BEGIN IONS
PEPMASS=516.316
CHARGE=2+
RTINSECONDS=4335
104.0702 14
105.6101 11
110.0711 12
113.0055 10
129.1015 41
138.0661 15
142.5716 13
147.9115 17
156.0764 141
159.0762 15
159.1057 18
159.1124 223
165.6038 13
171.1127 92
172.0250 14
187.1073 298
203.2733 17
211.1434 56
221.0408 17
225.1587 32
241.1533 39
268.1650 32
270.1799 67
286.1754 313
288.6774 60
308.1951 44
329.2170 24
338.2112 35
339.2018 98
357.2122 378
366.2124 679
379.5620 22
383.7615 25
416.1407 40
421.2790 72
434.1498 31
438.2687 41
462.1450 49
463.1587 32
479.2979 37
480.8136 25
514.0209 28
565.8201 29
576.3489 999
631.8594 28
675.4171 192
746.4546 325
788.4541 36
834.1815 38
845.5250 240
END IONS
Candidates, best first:
1. SVVAVPLPLH [0.99]
Formula: C49H82N12O12
Monoisotopic mass: 1030.6175 Da
Share of listed intensity explained: 87%
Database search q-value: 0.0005
Organism: Bos taurus
Ions assigned: 156.0764 -> y1, 366.2124 -> y3, 479.2979 -> y4, 576.3489 -> y5, 288.6774 -> y5^2+, 675.4171 -> y6, 338.2112 -> y6^2+, 746.4546 -> y7, 845.5250 -> y8, 187.1073 -> b2, 286.1754 -> b3, 357.2122 -> b4, 138.0661 -> y1-H2O, 268.1650 -> b3-H2O, 339.2018 -> b4-H2O, 438.2687 -> b5-H2O, 159.1124 -> a2, 329.2170 -> a4, 171.1127 -> internal VA, 211.1434 -> internal PL, 270.1799 -> internal VVA, 308.1951 -> internal PLP, 421.2790 -> internal PLPL, 110.0711 -> imm(H)

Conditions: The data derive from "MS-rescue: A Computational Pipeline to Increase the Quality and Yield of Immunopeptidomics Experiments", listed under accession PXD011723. The sample was prepared from Homo sapiens. The spectra come from peptides that were not subjected to protease digestion. Spectrometer: Orbitrap Fusion Lumos.